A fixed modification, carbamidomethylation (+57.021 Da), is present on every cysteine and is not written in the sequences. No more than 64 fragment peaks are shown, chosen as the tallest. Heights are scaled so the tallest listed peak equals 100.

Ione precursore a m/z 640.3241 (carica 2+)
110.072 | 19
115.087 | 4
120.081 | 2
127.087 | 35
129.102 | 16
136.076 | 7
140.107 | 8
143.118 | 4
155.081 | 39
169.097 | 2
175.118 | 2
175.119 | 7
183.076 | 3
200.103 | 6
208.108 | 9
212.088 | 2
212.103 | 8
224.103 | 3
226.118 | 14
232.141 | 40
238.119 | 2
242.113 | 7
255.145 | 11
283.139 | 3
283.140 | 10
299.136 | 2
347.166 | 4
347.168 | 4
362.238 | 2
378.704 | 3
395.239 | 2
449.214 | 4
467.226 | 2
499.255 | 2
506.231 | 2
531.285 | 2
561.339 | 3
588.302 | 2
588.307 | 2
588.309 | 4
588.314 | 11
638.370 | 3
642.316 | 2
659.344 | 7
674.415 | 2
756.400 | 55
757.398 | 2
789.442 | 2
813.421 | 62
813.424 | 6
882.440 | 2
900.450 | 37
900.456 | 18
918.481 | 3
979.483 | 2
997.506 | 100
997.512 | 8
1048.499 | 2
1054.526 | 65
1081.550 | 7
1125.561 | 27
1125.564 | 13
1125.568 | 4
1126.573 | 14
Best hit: GPAGPSGPAGK(prop)DGR - 90%
PTMs: propionylation on K11
Chemical formula: C53H86N18O19
Calculated monoisotopic mass: 1278.6317 Da
Error: +1.5 ppm
Explained intensity: 72%
Bond coverage: 12 of 13
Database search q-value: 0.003
Order taken from the database: G1-P2
Fragment annotation: y1 +R = 175.119, y2 +G = 232.141, y3 +D = 347.168, y4 +K(prop) = 531.285, y5 +G = 588.309, y6 +A = 659.344, y7 +P = 756.400, y7++ = 378.704, y8 +G = 813.421, y9 +S = 900.456, y10 +P = 997.506, y10++ = 499.255, y11 +G = 1054.526, y12 +A = 1125.564, b2 +GP = 155.081, b3 +A = 226.118, b4 +G = 283.140, b6 +PS = 467.226, b12 = 1048.499, y6-NH3 = 642.316, y9-H2O = 882.440, b3-H2O = 208.108, b6-H2O = 449.214, b7-H2O = 506.231, a2 = 127.087, a4 = 255.145, PA internal = 169.097, GPS-H2O internal = 224.103, GPS internal = 242.113, GPSG internal = 299.136, y7 13C = 757.398, y12 13C = 1126.573

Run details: Proteins were cut into peptides with trypsin. Analysis was carried out on Q Exactive HF.